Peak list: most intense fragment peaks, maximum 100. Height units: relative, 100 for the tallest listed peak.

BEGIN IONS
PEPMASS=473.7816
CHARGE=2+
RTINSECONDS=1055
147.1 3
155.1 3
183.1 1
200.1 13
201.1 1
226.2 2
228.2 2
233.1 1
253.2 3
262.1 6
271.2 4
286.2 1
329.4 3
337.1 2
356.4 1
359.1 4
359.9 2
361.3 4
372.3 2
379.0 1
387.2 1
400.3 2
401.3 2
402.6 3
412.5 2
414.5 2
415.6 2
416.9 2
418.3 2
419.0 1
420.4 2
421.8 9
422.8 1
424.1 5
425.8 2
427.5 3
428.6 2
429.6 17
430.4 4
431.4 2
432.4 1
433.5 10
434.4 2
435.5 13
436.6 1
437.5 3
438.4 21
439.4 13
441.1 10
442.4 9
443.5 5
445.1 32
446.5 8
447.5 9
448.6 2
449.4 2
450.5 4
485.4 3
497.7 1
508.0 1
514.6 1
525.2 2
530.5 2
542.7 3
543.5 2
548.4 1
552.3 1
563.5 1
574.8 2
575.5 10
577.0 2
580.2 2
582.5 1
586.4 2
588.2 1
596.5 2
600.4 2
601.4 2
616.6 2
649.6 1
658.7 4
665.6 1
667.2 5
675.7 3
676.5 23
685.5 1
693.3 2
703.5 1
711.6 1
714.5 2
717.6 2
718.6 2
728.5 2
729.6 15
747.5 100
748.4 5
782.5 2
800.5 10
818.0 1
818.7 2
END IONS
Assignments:
147.1	y1
262.1	y2
361.3	y3
575.5	y5
676.5	y6
747.5	y7
438.4	y8++
200.1	b2
271.2	b3
485.4	b5
586.4	b6
800.5	b8
729.6	y7-H2O
429.6	y8-H2O++
253.2	b3-H2O
782.5	b8-H2O
748.4	y7 isotope
Ranking:
  AKATLTVDK [99%]
Calculated monoisotopic mass: 945.5495 Da | Backbone bonds with an ion: 8 of 8 | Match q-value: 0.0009 | Protein: Immunoglobulin heavy variable V1-42 (Ighv1-42, A0A0A6YY38) | Residues: 85-93 | Measured neutral mass: 945.549 Da | Residues whose order the peaks leave open: none

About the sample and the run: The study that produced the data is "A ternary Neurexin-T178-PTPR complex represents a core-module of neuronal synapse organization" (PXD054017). The study's record names Mus musculus and Rattus norvegicus. Sample conditions: material: brain membrane fraction; genotype: HA-CBLN1 knock-in; treatment: affinity purification with anti-HA-CBLN1; method: Orbitrap Elite, CID top10. Peptides were generated by digestion with trypsin. Low-resolution MS/MS; allow 0.5 m/z on fragment masses.